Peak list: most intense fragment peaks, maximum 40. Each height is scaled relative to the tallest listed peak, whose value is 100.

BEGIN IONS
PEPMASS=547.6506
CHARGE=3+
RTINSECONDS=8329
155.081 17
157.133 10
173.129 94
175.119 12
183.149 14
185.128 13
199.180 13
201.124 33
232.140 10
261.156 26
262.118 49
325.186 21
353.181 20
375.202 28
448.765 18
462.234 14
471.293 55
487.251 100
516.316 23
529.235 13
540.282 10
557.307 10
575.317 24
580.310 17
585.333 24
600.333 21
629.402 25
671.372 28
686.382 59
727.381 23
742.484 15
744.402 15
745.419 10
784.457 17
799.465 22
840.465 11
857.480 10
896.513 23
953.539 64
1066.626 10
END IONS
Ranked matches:
* SIFNLIGPLTNPAGVK (almost certain)
Modifications: none | Calculated mass: 1639.9297 Da | Precursor error: +0.1 ppm | Intensity explained: 59% | Cleavages seen: 9 of 15 | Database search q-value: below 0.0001 | Protein: Anthranilate phosphoribosyltransferase (trpD, O66576) | Location: 176-191 | Species: Aquifex aeolicus | Observed mass: 1639.930 Da | Stretches of unproven order: S1-I2, F3-N4, P12-K16
Marked peaks:
| m/z | ion |
|---|---|
| 155.08 | int(GP) |
| 173.13 | a_2 |
| 201.12 | b_2 |
| 262.12 | int(FN) |
| 325.19 | int(PAGV) |
| 375.20 | int(IFN) |
| 448.77 | y_9^2 |
| 462.23 | b_4 |
| 471.29 | y_5 |
| 557.31 | b_5-H2O |
| 575.32 | b_5 |
| 585.33 | y_6 |
| 671.37 | b_6-NH3 |
| 686.38 | y_7 |
| 745.42 | b_7 |
| 799.47 | y_8 |
| 896.51 | y_9 |
| 953.54 | y_10 |
| 1066.63 | y_11 |

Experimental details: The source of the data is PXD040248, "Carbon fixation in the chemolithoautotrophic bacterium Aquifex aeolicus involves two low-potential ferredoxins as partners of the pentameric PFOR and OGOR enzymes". This one is from Aquifex aeolicus. Conditions of this sample: strain: VF5; material: cells; medium: SME mineral medium with thiosulfate under H2/CO2; time: late exponential phase; extract: total protein extract (5% SDS), S-Trap digestion. Peptides were produced with trypsin as the protease. Instrument: Q Exactive (fragmentation by HCD).